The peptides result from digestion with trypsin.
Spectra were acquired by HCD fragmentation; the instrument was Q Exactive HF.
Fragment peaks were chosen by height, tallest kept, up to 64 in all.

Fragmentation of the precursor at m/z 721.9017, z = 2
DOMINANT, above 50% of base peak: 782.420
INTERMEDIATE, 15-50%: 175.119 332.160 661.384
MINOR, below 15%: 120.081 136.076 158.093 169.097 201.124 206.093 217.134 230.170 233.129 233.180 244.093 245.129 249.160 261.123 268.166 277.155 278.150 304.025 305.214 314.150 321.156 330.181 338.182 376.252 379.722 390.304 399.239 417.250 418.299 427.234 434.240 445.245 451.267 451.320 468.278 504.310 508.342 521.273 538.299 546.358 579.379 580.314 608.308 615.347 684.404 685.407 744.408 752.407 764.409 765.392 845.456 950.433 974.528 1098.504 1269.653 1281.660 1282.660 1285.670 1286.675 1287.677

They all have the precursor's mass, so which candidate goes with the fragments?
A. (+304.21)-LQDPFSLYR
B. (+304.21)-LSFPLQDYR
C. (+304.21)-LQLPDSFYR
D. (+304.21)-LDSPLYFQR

A, that is, (+304.21)-LQDPFSLYR. b and y ions matched to peaks: 8 for A, 3 for B, 4 for C and 2 for D.

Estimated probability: 99%
Identified fragments:
mz,ion
120.081,Imm-F
136.076,Imm-Y
158.093,y1-NH3
175.119,y1
201.124,SL internal
217.134,PF-CO internal
244.093,QD internal
245.129,PF internal
249.160,LY-CO internal
277.155,LY internal
305.214,cleaved tag
314.150,PFS-H2O internal
321.156,y2-NH3
332.160,PFS internal
338.182,y2
390.304,a1
418.299,b1
434.240,y3-NH3
445.245,PFSL internal
451.267,y3
521.273,y4-NH3
538.299,y4
546.358,b2
608.308,PFSLY internal
661.384,b3
764.409,y6-H2O
765.392,y6-NH3
782.420,y6
974.528,b6-H2O